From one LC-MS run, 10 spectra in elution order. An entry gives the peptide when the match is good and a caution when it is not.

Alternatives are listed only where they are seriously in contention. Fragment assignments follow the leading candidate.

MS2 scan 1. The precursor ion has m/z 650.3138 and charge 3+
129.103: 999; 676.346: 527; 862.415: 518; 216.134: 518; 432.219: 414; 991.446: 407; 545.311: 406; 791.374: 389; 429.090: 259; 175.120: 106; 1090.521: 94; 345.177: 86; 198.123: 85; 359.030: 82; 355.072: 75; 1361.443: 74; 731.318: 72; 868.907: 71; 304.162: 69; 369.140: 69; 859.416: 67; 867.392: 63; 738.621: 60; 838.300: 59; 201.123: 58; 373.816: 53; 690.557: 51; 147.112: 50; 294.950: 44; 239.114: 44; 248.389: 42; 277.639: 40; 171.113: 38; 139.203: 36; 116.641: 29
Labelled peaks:
- y1, 175.120
- b2-18, 198.123
- b2, 216.134
- y2, 304.162
- b3, 345.177
- y3, 432.219
- y4, 545.311
- y5, 676.346
- b6, 731.318
- y6, 791.374
- b7, 859.416
- y7, 862.415
- y14^2, 867.392
- y8, 991.446
- y9, 1090.521
Plausible peptides:
1. SKEEQEKVEADMIQQ[Deamidated]R (prob. 85%)
2. SKEEQEKVEADMIQ[Deamidated]QR (prob. 15%)
These differ only in where the modification sits.
PTMs: deamidation on Q15; From protein: Small ribosomal subunit protein uS5m (MRPS5, P82675); Species: Homo sapiens; Stretches of unproven order: S1-K2, E4-E6

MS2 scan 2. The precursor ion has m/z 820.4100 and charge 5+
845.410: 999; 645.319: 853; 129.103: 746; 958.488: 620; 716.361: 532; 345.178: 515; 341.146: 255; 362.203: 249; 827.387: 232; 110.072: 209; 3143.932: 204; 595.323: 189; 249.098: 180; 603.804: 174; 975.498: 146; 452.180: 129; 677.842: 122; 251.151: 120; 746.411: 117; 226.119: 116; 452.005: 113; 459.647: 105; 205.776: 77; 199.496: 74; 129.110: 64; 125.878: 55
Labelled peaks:
- immonium H, 110.072
- y1-18, 129.103
- int(PQ), 226.119
- int(HL), 251.151
- int(PQD), 341.146
- b3, 345.178
- y3, 362.203
- b5, 595.323
- y6, 645.319
- y7, 716.361
- y8-18, 827.387
- y8, 845.410
- y9, 958.488
Plausible peptides:
1. KSEHLSVRPQTALEENETQKEVPQDQHLEAPADQSK picked at isotope +1 (prob. 55%)

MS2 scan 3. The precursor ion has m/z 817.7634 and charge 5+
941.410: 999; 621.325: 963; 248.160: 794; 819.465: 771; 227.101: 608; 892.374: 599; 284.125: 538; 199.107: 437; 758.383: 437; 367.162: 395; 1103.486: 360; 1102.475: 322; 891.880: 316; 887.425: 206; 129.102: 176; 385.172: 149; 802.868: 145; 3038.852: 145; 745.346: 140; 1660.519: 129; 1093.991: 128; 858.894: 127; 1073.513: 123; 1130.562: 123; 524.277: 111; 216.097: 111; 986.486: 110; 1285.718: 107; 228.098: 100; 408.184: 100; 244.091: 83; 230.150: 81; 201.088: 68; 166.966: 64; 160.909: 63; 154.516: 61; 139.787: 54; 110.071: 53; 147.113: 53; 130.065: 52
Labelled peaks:
- immonium H, 110.071
- y1-18, 129.102
- y1, 147.113
- b2, 199.107
- int(AE), 201.088
- int(SQ), 216.097
- int(PE), 227.101
- y2-18, 230.150
- int(QD), 244.091
- y2, 248.160
- int(PEG), 284.125
- int(PEGT), 385.172
- y4, 524.277
- y5, 621.325
- y14^2, 745.346
- y6, 758.383
- y15^2, 802.868
- y7, 887.425
- b17^2, 891.880
- b17^2 M+1, 892.374
- b18^2, 941.410
- y8, 986.486
- y9, 1073.513
- y21-17^2, 1093.991
- y21^2, 1102.475
- y10, 1130.562
Plausible peptides:
1. TPSNGPGHEHSSHAWAEVPEGTSQDTGNSGSVEHPFETK (prob. 90%)
PTMs: none; From protein: DDB1- and CUL4-associated factor 5 (DCAF5, Q96JK2); Species: Homo sapiens; Stretches of unproven order: T1-P2, S3-E17, P19-Q24, T26-S29, F36-E37

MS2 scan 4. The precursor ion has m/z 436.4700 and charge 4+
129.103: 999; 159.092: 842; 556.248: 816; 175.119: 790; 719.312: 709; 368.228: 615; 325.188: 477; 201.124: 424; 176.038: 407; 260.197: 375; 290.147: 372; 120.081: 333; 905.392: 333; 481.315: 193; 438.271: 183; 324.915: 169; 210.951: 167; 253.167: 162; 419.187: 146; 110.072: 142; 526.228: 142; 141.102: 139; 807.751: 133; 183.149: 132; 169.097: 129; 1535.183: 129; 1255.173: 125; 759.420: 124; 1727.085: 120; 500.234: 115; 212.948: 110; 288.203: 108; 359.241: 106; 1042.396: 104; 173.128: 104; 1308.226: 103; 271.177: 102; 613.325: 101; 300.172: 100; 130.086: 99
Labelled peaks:
- immonium H, 110.072
- int(AP-28), 141.102
- immonium W, 159.092
- int(AP), 169.097
- y1, 175.119
- b3-18, 253.167
- b3, 271.177
- y2, 290.147
- int(IW), 300.172
- b4, 368.228
- y3, 419.187
- b5, 481.315
- y4, 556.248
- y5, 719.312
- y6, 905.392
Plausible peptides:
1. AKAPIQDIWYHEDR picked at isotope +1 (prob. 80%)
2. AKAPIQ[Deamidated]DIWYHEDR (prob. 5%)
Deamidation and a 13C precursor both add about 1 Da.
From protein: Small ribosomal subunit protein mS23 (MRPS23, Q9Y3D9); Species: Homo sapiens

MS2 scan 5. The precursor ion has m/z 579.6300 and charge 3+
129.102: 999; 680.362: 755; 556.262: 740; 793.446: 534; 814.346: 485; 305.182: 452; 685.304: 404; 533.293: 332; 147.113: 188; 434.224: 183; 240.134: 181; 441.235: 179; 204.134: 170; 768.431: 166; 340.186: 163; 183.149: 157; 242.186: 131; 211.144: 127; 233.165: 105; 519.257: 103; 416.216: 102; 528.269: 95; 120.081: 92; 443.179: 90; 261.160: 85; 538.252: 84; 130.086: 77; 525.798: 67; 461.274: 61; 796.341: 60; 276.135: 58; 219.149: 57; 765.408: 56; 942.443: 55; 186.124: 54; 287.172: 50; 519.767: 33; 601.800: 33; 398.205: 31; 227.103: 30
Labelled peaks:
- immonium F, 120.081
- y1-18, 129.102
- y1-17, 130.086
- y1, 147.113
- y2-18, 186.124
- y2, 204.134
- y3-18, 287.172
- y3, 305.182
- y4-18, 416.216
- y4, 434.224
- y8^2, 461.274
- y9^2, 525.798
- y5, 533.293
- y6, 680.362
- y7, 793.446
Plausible peptides:
1. [Acetyl]-LGETDEEKLFVETGK (prob. 90%)
PTMs: acetylation on the N-terminus; From protein: Small ribosomal subunit protein mS23 (MRPS23, Q9Y3D9); Species: Homo sapiens; Stretches of unproven order: L1-E6

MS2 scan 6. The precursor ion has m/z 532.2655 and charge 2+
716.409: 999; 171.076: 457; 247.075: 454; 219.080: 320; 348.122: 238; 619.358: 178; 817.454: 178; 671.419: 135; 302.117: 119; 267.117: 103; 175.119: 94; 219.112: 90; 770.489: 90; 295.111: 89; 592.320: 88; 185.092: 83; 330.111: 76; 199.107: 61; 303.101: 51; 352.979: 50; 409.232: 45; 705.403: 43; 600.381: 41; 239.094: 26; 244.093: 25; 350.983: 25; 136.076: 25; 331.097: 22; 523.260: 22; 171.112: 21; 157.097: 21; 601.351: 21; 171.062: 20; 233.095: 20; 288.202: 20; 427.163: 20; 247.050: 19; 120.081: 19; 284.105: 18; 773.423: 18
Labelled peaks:
- immonium F, 120.081
- int(PS-28), 157.097
- int(TP-28), 171.112
- y1, 175.119
- int(PS), 185.092
- int(TP), 199.107
- a2, 219.080
- int(MT), 233.095
- b2, 247.075
- y2, 288.202
- b3-18, 330.111
- b3-17, 331.097
- b3, 348.122
- y7^2, 409.232
- b4-18, 427.163
- p-18^2, 523.260
- y5-18, 601.351
- y5, 619.358
- y6, 716.409
- y7, 817.454
Plausible peptides:
1. N[Deamidated]MTPSPFLR (prob. 99%)
PTMs: deamidation on N1; From protein: Small ribosomal subunit protein mS25 (MRPS25, P82663); Species: Homo sapiens; Stretches of unproven order: N1-M2, S5-F7

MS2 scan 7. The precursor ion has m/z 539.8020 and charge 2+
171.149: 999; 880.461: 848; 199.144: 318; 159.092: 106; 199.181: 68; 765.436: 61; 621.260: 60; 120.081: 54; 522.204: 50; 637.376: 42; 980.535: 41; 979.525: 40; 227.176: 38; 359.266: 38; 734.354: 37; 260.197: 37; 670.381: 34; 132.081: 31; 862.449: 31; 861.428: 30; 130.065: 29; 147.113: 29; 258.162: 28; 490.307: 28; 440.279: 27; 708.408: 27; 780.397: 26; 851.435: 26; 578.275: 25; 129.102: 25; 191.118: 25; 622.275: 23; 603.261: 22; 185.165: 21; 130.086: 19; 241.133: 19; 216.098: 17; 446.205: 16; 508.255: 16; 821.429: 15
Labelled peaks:
- immonium F, 120.081
- y1-18, 129.102
- y1-17, 130.086
- y1, 147.113
- a2, 171.149
- b2, 199.144
- y2, 260.197
- y3, 359.266
- y4, 490.307
- y5, 637.376
- y6, 708.408
- y7, 765.436
- y8, 880.461
- y9, 979.525
- y9 M+1, 980.535
Plausible peptides:
1. VVN[Deamidated]GAFMVLK (prob. 99%)
PTMs: deamidation on N3; From protein: DDB1- and CUL4-associated factor 5 (DCAF5, Q96JK2); Species: Homo sapiens; Stretches of unproven order: none

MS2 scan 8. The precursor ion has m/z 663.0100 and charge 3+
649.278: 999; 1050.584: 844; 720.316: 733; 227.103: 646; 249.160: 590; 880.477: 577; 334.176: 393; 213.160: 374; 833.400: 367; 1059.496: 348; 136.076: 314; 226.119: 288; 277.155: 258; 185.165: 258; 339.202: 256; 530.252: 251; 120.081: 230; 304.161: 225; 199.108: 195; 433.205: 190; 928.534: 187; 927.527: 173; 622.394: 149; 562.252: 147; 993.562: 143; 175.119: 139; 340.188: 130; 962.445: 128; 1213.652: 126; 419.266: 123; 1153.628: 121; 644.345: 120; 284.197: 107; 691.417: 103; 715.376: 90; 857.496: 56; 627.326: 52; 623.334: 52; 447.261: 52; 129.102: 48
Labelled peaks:
- immonium F, 120.081
- y1, 175.119
- a2, 185.165
- int(PE-28), 199.108
- b2, 213.160
- int(PQ), 226.119
- int(PE), 227.103
- b3, 284.197
- y2, 304.161
- int(PQI), 339.202
- int(PEI), 340.188
- y3, 433.205
- y9^2, 530.252
- y4, 562.252
- b6, 622.394
- int(PQISFA), 644.345
- y5, 649.278
- b7-18, 691.417
- y6, 720.316
- y7, 833.400
- b9, 927.527
- b9 M+1, 928.534
- y8, 962.445
- y9, 1059.496
- b11, 1153.628
Plausible peptides:
1. VLAPQISFAPEIASEEER picked at isotope +1 (prob. 90%)
PTMs: none; From protein: Ribosyldihydronicotinamide dehydrogenase [quinone] (NQO2, P16083); Species: Homo sapiens; Stretches of unproven order: V1-L2, P4-I6, S7-A9

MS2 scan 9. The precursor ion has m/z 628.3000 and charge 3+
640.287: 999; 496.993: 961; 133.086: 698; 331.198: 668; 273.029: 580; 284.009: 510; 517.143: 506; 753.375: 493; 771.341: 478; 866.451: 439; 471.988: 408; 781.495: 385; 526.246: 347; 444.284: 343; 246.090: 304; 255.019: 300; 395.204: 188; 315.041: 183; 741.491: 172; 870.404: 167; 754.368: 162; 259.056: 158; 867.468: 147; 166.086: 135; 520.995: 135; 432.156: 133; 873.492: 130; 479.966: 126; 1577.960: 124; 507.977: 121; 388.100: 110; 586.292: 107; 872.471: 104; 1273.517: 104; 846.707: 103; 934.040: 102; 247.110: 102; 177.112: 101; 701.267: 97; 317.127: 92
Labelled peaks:
- b2, 246.090
- b3, 317.127
- y3, 395.204
- b4, 432.156
- y4, 526.246
- int(PLEVM[Oxidation]), 586.292
- y5, 640.287
- y6, 753.375
- b7, 771.341
- y7, 866.451
- b8, 870.404
Plausible peptides:
1. MNADPLEVM[Oxidation]LLNMGYR (prob. 99%)
PTMs: oxidation on M9; From protein: WD and tetratricopeptide repeats protein 1 (WDTC1, Q8N5D0); Species: Homo sapiens; Stretches of unproven order: M1-N2, P5-E7, G14-R16

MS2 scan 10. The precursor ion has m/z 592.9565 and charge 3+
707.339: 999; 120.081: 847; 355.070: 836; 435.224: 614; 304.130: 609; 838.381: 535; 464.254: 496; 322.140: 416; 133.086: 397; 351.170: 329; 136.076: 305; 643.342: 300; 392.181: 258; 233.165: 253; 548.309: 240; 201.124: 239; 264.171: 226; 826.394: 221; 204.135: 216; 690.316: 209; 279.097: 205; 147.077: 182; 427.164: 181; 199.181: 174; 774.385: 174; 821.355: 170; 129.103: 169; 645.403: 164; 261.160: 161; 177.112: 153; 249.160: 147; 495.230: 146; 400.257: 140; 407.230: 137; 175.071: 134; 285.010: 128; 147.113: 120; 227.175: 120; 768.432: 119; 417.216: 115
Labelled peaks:
- immonium F, 120.081
- y1-18, 129.103
- immonium Y, 136.076
- a2, 147.077
- y1, 147.113
- b2, 175.071
- int(II-28), 199.181
- y2, 204.135
- int(II), 227.175
- int(FI-28), 233.165
- int(FI), 261.160
- int(YD), 279.097
- b3-18, 304.130
- b3, 322.140
- y3, 351.170
- int(IYD), 392.181
- y4-64, 400.257
- a4, 407.230
- b4-18, 417.216
- b4, 435.224
- y4, 464.254
- b5, 548.309
- y6-64, 643.342
- y6-17, 690.316
- y6, 707.339
- y7-64, 774.385
- y7-17, 821.355
- b7, 826.394
- y7, 838.381
Plausible peptides:
1. SSFIIYDIMNELM[Oxidation]GK (prob. 99%)
PTMs: oxidation on M13; From protein: Small ribosomal subunit protein mS39 (PTCD3, Q96EY7); Species: Homo sapiens; Stretches of unproven order: Y6-D7, N10-E11

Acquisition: Sample: Homo sapiens. For digestion, trypsin was used. Method used for fragmentation: HCD.